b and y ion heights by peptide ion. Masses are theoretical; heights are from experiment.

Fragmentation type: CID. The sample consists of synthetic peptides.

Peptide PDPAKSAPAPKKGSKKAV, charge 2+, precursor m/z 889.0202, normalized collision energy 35
* (317.218, 1%) (y3)
* (381.177, 1%) (b4)
* (445.313, 1%) (y4)
* (466.745, 1%) (b10++)
* (507.327, 1%) (y10++)
* (509.272, 1%) (b5)
* (532.345, 1%) (y5)
* (555.853, 1%) (y11++)
* (589.367, 2%) (y6)
* (591.372, 1%) (y12++)
* (594.840, 1%) (b12++)
* (596.304, 1%) (b6)
* (623.351, 1%) (b13++)
* (634.888, 1%) (y13++)
* (667.341, 3%) (b7)
* (698.935, 2%) (y14++)
* (717.462, 2%) (y7)
* (730.915, 2%) (b15++)
* (734.454, 1%) (y15++)
* (782.980, 100%) (y16++)
* (794.962, 7%) (b16++)
* (830.481, 8%) (b17++)
* (835.431, 2%) (b9)
* (840.494, 3%) (y17++)
* (942.609, 4%) (y9)
* (1013.647, 1%) (y10)
* (1060.579, 1%) (b11)
* (1110.699, 13%) (y11)
* (1181.736, 4%) (y12)
* (1188.674, 2%) (b12)
* (1245.695, 1%) (b13)
* (1268.769, 7%) (y13)
* (1396.863, 1%) (y14)
* (1460.822, 1%) (b15)
* (1467.901, 1%) (y15)
* (1564.953, 1%) (y16)

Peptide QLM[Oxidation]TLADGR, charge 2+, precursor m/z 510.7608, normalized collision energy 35
* (175.119, 3%) (y1)
* (232.140, 40%) (y2)
* (242.150, 5%) (b2)
* (266.148, 1%) (y5++)
* (316.672, 1%) (y6++)
* (347.167, 36%) (y3)
* (389.185, 5%) (b3)
* (390.189, 9%) (y7++)
* (418.204, 100%) (y4)
* (446.731, 2%) (y8++)
* (490.233, 2%) (b4)
* (531.289, 18%) (y5)
* (603.317, 6%) (b5)
* (632.336, 35%) (y6)
* (674.354, 2%) (b6)
* (779.372, 21%) (y7)
* (789.381, 11%) (b7)
* (846.403, 1%) (b8)
* (892.456, 1%) (y8)

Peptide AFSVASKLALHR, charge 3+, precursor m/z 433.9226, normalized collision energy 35
* (156.593, 1%) (y2++)
* (175.119, 1%) (y1)
* (213.135, 1%) (y3++)
* (219.113, 7%) (b2)
* (248.653, 1%) (y4++)
* (305.195, 1%) (y5++)
* (306.145, 2%) (b3)
* (312.178, 2%) (y2)
* (346.192, 1%) (b7++)
* (369.243, 1%) (y6++)
* (402.734, 1%) (b8++)
* (405.213, 1%) (b4)
* (412.759, 4%) (y7++)
* (425.262, 4%) (y3)
* (438.253, 1%) (b9++)
* (448.277, 14%) (y8++)
* (476.250, 1%) (b5)
* (496.299, 2%) (y4)
* (497.811, 7%) (y9++)
* (541.327, 100%) (y10++)
* (563.282, 1%) (b6)
* (563.324, 1%) (b11++)
* (609.383, 1%) (y5)
* (614.862, 4%) (y11++)
* (691.377, 1%) (b7)
* (737.478, 1%) (y6)
* (804.461, 1%) (b8)
* (824.510, 1%) (y7)
* (875.499, 1%) (b9)
* (895.547, 1%) (y8)
* (988.583, 1%) (b10)

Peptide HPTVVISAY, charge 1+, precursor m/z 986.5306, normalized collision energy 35
* (336.167, 1%) (b3)
* (340.150, 1%) (y3)
* (435.235, 6%) (b4)
* (453.234, 7%) (y4)
* (534.303, 21%) (b5)
* (552.303, 4%) (y5)
* (647.388, 51%) (b6)
* (651.371, 2%) (y6)
* (734.420, 29%) (b7)
* (752.419, 9%) (y7)
* (805.457, 100%) (b8)
* (849.472, 27%) (y8)

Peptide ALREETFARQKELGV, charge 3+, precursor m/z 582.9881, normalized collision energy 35
* (171.118, 2%) (b3++)
* (175.108, 4%) (y2)
* (185.128, 1%) (b2)
* (273.168, 1%) (y5++)
* (288.192, 5%) (y3)
* (300.161, 3%) (b5++)
* (337.198, 2%) (y6++)
* (341.230, 5%) (b3)
* (350.685, 5%) (b6++)
* (415.248, 5%) (y7++)
* (417.234, 4%) (y4)
* (424.219, 5%) (b7++)
* (450.767, 6%) (y8++)
* (459.738, 5%) (b8++)
* (470.272, 14%) (b4)
* (537.788, 34%) (b9++)
* (545.329, 14%) (y5)
* (574.825, 44%) (y10++)
* (599.315, 16%) (b5)
* (601.817, 20%) (b10++)
* (639.346, 6%) (y11++)
* (665.865, 88%) (b11++)
* (673.388, 5%) (y6)
* (700.362, 11%) (b6)
* (703.867, 9%) (y12++)
* (730.386, 100%) (b12++)
* (786.928, 67%) (b13++)
* (815.439, 28%) (b14++)
* (829.489, 4%) (y7)
* (838.460, 2%) (y14++)
* (847.431, 6%) (b7)
* (900.526, 2%) (y8)
* (918.468, 5%) (b8)
* (1047.595, 1%) (y9)
* (1074.569, 1%) (b9)
* (1148.642, 1%) (y10)
* (1202.628, 1%) (b10)
* (1277.685, 1%) (y11)